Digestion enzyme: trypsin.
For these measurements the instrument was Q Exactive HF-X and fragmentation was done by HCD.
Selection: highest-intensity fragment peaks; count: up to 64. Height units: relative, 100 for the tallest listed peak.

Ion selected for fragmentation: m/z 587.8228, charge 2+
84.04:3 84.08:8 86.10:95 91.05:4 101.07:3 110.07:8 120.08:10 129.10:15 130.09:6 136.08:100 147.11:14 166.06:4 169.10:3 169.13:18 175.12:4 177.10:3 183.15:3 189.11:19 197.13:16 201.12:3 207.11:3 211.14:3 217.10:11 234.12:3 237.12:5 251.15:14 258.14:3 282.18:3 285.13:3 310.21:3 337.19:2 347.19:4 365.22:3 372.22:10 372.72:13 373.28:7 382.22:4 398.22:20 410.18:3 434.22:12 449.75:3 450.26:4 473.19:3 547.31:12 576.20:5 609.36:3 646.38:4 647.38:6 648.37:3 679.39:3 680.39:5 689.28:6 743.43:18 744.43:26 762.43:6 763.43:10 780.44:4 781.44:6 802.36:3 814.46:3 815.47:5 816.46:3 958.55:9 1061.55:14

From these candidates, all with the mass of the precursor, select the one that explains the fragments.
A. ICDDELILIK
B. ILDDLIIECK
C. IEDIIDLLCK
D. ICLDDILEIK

Answer: A
Matched b and y ions by option: 8 for A, 2 for B, 2 for C and 4 for D.

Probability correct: 0.99
Assigned peaks:
y1: 147.11
y3: 373.28
y8: 958.55
y9: 1061.55
b2: 217.10
b5: 576.20
b6: 689.28
b7: 802.36
y1-H2O: 129.10
y1-NH3: 130.09
a2: 189.11
int. DDEL: 473.19
Imm-E-H2O: 84.04
Imm-K-NH3: 84.08
Imm-L/I: 86.10
Probable second peptide in the scan: IHFPLATYAPVISAEK [z=3] - b2 251.15, y3 347.19, b3 398.22, y4 434.22, y5 547.31, y6 646.38, b6 679.39, y7 743.43, b7 780.44, y8 814.46